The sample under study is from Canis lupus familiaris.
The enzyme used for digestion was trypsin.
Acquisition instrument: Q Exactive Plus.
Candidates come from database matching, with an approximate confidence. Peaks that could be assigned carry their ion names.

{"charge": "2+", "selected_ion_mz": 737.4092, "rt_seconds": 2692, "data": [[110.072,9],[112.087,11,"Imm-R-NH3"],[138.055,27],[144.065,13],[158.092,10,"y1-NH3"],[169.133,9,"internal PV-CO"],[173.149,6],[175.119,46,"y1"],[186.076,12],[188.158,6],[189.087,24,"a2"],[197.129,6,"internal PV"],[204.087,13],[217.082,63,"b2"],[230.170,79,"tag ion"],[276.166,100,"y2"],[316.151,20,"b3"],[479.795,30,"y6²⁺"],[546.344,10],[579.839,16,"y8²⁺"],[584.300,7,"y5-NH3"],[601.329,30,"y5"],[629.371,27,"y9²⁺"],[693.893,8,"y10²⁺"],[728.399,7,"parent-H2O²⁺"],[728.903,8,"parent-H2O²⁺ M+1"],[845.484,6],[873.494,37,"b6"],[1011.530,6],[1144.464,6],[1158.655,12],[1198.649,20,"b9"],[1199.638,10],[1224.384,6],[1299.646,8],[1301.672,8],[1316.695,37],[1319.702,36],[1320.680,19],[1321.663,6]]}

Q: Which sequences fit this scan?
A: SEVAEK(tmt)PVETR (99%)

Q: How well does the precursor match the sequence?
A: The mass error is +0.1 ppm, as the calculated m/z is 737.4092.

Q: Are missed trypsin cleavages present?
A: Zero.

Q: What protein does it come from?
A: Inter-alpha-trypsin inhibitor heavy chain 4 (ITIH4, A0A8C0M760), residues 671 to 681.

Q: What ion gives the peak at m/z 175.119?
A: The peak at m/z 175.119 is y1: the last residue (R), charge 1+.